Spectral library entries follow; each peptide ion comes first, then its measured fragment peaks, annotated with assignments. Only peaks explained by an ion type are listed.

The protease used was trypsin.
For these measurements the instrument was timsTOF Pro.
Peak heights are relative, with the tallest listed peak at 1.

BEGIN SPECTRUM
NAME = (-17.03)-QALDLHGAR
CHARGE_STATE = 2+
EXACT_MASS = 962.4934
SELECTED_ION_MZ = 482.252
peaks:
296.161,"0.07" b3+
303.176,"0.46" y3+
411.187,"0.23" b4+
422.226,"0.06" y4-H2O+
440.235,"0.69" y4+
553.316,"0.46" y5+
651.321,"0.13" y6-NH3+
661.324,"0.16" b6+
668.347,"0.71" y6+
781.428,"0.11" y7+
963.496,"1.00" prec+
END SPECTRUM
Confidence: 99%

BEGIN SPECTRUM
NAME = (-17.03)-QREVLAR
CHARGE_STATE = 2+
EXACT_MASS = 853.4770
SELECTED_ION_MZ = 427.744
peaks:
246.154,"0.02" y2+
251.112,"0.02" b2-NH3+
268.138,"0.02" b2+
359.238,"0.08" y3+
369.189,"0.02" a3+
380.154,"0.04" b3-NH3+
397.181,"0.03" b3+
458.305,"0.08" y4+
479.221,"0.02" b4-NH3+
496.249,"0.10" b4+
569.336,"0.05" y5-H2O+
581.339,"0.06" a5+
587.347,"0.18" y5+
609.332,"0.13" b5+
652.375,"0.07" a6+
680.369,"0.09" b6+
726.419,"0.02" y6-NH3+
854.481,"1.00" prec+
END SPECTRUM
Confidence: 99%

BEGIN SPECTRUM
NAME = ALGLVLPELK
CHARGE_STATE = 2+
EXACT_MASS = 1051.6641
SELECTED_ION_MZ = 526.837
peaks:
227.101,"0.02" internal-PE
242.153,"0.07" b3+
260.196,"0.02" y2+
270.180,"0.03" internal-GLV
284.193,"0.02" internal-LGL
340.187,"0.06" internal-LPE
389.234,"0.03" y3+
454.297,"0.02" b5+
468.273,"0.05" y4-H2O+
486.291,"0.44" y4+
517.830,"0.02" prec-H2O++
581.358,"0.02" y5-H2O+
599.373,"0.30" y5+
698.441,"0.33" y6+
811.524,"0.11" y7+
868.547,"1.00" y8+
END SPECTRUM
Confidence: 99%